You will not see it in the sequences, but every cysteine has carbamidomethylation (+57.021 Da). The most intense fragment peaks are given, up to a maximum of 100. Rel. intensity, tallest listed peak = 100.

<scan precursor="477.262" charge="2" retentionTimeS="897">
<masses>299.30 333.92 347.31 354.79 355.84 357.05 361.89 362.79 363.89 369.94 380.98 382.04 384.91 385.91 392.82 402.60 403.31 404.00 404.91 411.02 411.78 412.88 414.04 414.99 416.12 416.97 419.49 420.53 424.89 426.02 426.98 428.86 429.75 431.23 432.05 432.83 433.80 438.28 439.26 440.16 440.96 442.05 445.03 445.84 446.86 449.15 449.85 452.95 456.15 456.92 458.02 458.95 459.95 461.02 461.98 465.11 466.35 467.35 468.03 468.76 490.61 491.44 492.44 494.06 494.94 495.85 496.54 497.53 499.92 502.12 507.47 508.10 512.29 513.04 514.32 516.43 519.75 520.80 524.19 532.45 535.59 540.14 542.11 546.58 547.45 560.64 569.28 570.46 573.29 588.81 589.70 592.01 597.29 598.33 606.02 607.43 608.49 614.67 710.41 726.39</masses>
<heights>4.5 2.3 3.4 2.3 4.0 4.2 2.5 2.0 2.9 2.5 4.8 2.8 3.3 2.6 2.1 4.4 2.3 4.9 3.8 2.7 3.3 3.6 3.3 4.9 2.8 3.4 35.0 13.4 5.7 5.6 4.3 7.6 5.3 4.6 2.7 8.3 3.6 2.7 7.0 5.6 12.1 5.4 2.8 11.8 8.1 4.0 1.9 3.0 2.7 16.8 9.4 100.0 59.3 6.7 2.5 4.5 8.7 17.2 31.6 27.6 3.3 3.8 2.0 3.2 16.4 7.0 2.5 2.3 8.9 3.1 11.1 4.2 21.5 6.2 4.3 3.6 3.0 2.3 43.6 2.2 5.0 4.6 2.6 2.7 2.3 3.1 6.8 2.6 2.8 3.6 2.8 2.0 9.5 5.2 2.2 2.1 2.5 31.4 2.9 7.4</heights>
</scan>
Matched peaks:
468.03,p-H2O++
597.29,y5
726.39,y6
Interpretation: LNEHLATR (prob. 90%)
Modifications: none
Formula: C40H68N14O13
Monoisotopic mass: 952.5090 Da
Share of listed intensity explained: 6%
Backbone bonds with an ion: 2 of 7
Organism: Chlamydomonas reinhardtii
Measured neutral mass: 952.509 Da

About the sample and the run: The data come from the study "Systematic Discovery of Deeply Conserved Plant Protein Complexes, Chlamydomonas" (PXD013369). Species sampled: Chlamydomonas reinhardtii. Sample details: run type: fraction series; material: whole cells; fraction: 50. Proteins were cut into peptides with trypsin. The fragmentation method was CID. The fragment scans are low resolution (about ±0.5 m/z).